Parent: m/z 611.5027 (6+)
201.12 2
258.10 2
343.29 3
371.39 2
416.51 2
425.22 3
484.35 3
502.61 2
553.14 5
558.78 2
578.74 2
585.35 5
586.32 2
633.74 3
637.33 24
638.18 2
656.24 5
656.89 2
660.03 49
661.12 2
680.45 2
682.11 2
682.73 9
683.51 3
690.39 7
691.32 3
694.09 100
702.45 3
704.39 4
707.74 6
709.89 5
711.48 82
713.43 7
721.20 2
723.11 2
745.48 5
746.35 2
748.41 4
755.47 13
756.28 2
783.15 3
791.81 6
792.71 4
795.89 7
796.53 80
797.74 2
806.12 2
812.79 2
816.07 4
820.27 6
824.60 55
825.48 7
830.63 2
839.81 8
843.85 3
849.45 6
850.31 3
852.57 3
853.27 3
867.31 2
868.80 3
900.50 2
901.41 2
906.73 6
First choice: ISGLIYEETRGVLKVFLENVIRDAVTYTEHAK (90%)
Monoisotopic mass: 3662.9672 Da
Backbone bonds with an ion: 4 of 31
Residues the ladder does not order: I1-V12, L13-V25, T28-K32
Peaks accounted for:
| m/z | ion |
|---|---|
| 585.35 | y5 |
| 748.41 | y6 |
| 849.45 | y7 |
| 660.03 | b12(2+) |
| 586.32 | y5 iso1 |
| 850.31 | y7 iso1 |

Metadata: The sample was sourced from Homo sapiens. The sample: material: cancer cells. The digesting enzyme was trypsin. MS2 spectra: CID, acquired on LTQ Orbitrap Velos. The fragment scans are low resolution (about ±0.5 m/z).